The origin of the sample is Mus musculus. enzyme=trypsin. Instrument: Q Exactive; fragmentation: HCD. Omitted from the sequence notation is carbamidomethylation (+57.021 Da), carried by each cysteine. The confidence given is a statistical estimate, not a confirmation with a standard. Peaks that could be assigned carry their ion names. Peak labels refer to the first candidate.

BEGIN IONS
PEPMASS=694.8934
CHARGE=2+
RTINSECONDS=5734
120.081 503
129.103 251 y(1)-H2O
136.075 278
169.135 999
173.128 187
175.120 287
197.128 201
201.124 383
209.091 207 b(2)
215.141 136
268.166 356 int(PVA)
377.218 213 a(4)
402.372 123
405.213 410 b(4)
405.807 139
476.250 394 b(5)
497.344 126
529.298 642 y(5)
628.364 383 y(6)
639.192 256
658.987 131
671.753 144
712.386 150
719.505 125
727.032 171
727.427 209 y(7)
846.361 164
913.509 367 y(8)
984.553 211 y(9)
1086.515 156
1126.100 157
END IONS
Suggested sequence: [-17.0265]-QPPVAWVVPVADK
ID confidence: 0.90
Mods: cyclisation to pyroglutamate on the N-terminus
Molecular formula: C67H101N15O17
Theoretical neutral mass: 1387.7500 Da
Precursor mass error: +16.0 ppm
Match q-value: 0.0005
Species: Mus musculus
Precursor neutral mass: 1387.772 Da
Order not fixed by the main ion series: Q1-P2, P3-V4, P9-K13